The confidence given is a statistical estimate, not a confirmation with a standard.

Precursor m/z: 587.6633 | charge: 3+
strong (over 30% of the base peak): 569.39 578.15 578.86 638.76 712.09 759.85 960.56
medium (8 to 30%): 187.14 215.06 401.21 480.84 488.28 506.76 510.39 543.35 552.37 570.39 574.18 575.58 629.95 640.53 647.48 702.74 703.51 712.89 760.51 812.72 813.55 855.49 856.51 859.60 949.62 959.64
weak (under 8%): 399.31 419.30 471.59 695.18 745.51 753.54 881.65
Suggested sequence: EILEEQK[Label:13C(6)15N(2)]ANISVFPK[Label:13C(6)15N(2)], probability 99%
PTMs: a heavy SILAC label on K7 and a heavy SILAC label on K15 | Molecular formula: C67[13C]12H129N15[15N]4O25 | Calculated monoisotopic mass: 1759.9691 Da | Precursor mass error: -0.6 ppm | Matched intensity: 23% | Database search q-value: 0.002 | Neutral mass: 1759.968 Da | Residues whose order the peaks leave open: E1-I2, K7-A8, N9-V12, F13-K15
Marked peaks:
215.06: a2
399.31: y3
510.39: y9^2
574.18: y10^2
629.95: y11-H2O^2
638.76: y11^2
703.51: y12^2
759.85: y13^2
812.72: y7
949.62: b8

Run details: The sample is from Staphylococcus aureus subsp. aureus str. Newman. Sample conditions: strain: Newman; material: cells; medium: chemically defined medium without methionine; treatment: methionine addition after methionine deprivation; dose: 10 mM methionine. The proteins had been digested by trypsin. Fragment tolerance: 0.5 m/z.